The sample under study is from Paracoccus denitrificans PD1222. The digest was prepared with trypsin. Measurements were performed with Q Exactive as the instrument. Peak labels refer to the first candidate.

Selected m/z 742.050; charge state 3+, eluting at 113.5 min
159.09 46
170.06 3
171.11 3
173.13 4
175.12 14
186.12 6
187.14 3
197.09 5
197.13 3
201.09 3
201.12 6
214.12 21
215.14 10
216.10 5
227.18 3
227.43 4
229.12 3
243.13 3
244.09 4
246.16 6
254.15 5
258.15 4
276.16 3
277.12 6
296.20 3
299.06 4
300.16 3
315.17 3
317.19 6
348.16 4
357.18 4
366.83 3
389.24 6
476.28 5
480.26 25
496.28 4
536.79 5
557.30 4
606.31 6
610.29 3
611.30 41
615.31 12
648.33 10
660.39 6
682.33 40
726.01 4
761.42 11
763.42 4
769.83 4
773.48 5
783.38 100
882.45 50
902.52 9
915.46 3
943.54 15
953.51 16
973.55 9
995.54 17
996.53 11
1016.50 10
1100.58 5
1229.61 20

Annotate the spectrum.
y1 = 175.12 | y2 = 246.16 | y3 = 317.19 | y4 = 480.26 | y5 = 611.30 | y6 = 682.33 | y7 = 783.38 | y9 = 995.54 | b2 = 214.12 | b3 = 315.17 | b6 = 557.30 | b10 = 953.51 | b11 = 1100.58 | b12 = 1229.61 | b12++ = 615.31 | y3-NH3 = 300.16 | b2-NH3 = 197.09 | b12-H2O++ = 606.31 | b20-H2O++ = 1016.50 | a2 = 186.12 | internal VT-CO = 173.13 | internal VT = 201.12 | internal EL-CO = 215.14 | internal NT = 216.10 | internal LD = 229.12 | internal EL = 243.13 | internal FE = 277.12 | internal AFE = 348.16

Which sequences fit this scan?
VNTGGKPLDAFELVTAMYAAR
Certainty: confident, 99%

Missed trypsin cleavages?
No missed sites.

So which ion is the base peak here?
The signal at m/z 783.38 corresponds to y7, namely the last 7 residues (TAMYAAR), charge 1+.

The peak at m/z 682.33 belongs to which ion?
It is y6 at m/z 682.33: the last 6 residues (AMYAAR), charge 1+.